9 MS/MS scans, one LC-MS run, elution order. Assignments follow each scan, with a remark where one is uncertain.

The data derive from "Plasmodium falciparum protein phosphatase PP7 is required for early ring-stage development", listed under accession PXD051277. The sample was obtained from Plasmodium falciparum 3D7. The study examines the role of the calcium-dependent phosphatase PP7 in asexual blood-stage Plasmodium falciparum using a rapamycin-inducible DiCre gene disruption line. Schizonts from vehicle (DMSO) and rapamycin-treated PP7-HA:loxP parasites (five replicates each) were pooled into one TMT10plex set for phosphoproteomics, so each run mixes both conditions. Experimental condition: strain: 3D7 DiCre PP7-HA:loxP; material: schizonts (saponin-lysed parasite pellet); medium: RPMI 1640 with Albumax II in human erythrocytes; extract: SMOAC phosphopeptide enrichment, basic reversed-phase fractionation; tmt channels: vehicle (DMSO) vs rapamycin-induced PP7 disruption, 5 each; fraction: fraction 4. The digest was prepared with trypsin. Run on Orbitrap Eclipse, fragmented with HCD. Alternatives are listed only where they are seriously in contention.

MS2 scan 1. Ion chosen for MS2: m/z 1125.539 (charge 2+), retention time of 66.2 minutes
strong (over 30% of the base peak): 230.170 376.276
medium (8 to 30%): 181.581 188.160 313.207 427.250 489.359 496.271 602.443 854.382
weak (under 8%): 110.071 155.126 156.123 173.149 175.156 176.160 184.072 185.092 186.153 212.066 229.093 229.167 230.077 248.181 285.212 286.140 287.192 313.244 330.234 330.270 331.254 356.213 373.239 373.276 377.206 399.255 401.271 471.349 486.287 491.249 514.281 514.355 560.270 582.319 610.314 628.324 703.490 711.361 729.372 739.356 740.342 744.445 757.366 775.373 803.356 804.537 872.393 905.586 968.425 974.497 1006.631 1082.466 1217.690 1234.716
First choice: [+229.1629]-FY[+79.9663]AYNNIC[+57.0215]IYENK[+229.1629]
Reliability: unlikely, 25%
Alternative assignments: [+229.1629]-FYAY[+79.9663]NNIC[+57.0215]IYENK[+229.1629] - unlikely, 5%
Fragment assignments for the first candidate: 230.170 = tag ion, 376.276 = y1, 854.382 = b4, 968.425 = b5, 1082.466 = b6

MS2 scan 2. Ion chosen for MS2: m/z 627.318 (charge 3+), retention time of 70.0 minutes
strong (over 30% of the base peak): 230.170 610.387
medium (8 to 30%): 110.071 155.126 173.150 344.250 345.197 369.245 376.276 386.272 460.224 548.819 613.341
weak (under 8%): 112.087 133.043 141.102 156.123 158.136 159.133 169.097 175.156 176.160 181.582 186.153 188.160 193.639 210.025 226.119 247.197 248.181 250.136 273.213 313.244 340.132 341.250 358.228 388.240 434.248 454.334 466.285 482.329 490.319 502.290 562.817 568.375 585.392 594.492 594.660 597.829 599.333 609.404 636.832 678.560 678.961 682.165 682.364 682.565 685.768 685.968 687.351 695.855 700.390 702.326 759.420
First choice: no confident match

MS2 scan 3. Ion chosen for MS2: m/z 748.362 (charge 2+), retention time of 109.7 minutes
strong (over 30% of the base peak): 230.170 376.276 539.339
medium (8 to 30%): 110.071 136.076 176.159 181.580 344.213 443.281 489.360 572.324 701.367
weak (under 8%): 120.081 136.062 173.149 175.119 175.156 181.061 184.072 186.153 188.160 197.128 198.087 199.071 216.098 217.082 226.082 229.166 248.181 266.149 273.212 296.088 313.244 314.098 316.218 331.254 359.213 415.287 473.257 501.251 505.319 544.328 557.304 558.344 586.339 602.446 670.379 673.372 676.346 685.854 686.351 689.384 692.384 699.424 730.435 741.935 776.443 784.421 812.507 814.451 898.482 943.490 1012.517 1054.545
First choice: [+229.1629]-NEVS[+79.9663]ST[+79.9663]IK[+229.1629]
Reliability: unlikely, 20%
Alternative assignments: [+229.1629]-NEVSS[+79.9663]T[+79.9663]IK[+229.1629] - unlikely, 20%; [+229.1629]-NEVS[+79.9663]S[+79.9663]TIK[+229.1629] - unlikely, 15%
Fragment assignments for the first candidate: 230.170 = tag ion, 316.218 = a1, 344.213 = b1, 376.276 = y1, 473.257 = b2, 489.360 = y2, 544.328 = a3, 572.324 = b3, 670.379 = y3, 1054.545 = y7-H3PO4

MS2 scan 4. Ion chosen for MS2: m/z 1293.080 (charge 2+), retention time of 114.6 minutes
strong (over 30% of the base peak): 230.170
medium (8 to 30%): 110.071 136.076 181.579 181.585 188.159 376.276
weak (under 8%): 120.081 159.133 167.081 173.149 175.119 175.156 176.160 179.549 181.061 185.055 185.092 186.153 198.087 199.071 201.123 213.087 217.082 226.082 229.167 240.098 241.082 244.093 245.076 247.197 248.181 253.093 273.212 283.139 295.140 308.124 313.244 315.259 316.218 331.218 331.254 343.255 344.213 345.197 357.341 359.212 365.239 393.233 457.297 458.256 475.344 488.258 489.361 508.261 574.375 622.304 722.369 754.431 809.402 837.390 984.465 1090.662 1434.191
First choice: no confident match

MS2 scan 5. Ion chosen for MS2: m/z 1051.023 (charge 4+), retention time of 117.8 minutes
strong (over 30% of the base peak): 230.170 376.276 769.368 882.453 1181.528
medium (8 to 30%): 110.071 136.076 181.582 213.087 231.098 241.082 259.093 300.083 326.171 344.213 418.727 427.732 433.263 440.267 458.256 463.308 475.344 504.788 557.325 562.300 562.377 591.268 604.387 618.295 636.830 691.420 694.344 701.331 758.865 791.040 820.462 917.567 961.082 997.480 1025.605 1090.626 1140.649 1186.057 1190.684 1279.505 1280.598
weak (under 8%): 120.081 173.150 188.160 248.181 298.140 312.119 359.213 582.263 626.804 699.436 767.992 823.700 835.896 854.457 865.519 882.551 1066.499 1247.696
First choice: unassigned

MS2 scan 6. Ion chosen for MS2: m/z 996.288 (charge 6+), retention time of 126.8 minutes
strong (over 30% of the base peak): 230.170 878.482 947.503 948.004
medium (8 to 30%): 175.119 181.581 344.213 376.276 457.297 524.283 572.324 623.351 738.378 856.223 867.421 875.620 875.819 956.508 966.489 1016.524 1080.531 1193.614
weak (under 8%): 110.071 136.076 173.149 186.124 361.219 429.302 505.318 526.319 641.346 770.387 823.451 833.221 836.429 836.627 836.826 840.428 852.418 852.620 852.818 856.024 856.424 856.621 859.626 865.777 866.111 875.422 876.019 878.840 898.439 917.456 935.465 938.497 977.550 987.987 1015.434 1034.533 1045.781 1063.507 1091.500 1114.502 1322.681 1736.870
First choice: none found

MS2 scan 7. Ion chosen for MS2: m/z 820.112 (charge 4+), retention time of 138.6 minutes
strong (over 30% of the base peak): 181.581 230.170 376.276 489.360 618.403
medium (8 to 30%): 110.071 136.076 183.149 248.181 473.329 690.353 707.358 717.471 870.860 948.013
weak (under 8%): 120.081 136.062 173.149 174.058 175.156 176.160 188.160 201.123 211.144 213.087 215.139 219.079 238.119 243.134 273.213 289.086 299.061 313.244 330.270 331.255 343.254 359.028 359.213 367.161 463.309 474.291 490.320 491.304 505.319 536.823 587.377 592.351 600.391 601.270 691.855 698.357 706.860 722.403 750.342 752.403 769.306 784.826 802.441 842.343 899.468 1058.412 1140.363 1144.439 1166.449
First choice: not identified

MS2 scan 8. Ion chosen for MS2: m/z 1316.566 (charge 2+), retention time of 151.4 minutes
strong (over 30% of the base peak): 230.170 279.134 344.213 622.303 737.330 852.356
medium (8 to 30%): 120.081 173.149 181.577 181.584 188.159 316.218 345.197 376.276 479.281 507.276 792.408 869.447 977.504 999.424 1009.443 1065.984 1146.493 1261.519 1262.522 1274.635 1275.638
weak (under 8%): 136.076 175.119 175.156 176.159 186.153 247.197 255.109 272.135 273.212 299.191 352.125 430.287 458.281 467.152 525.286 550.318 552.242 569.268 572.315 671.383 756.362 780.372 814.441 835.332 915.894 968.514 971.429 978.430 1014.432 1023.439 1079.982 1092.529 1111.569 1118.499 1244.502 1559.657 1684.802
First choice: no peptide assigned

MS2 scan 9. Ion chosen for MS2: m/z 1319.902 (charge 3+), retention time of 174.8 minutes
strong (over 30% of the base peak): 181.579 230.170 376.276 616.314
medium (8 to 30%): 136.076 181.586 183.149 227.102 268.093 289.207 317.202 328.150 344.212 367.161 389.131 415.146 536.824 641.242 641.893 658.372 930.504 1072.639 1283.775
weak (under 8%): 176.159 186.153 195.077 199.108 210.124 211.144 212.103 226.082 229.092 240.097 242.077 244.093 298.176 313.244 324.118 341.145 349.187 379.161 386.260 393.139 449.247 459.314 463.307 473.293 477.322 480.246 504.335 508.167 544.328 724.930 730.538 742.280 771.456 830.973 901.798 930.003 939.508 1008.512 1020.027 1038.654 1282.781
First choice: unassigned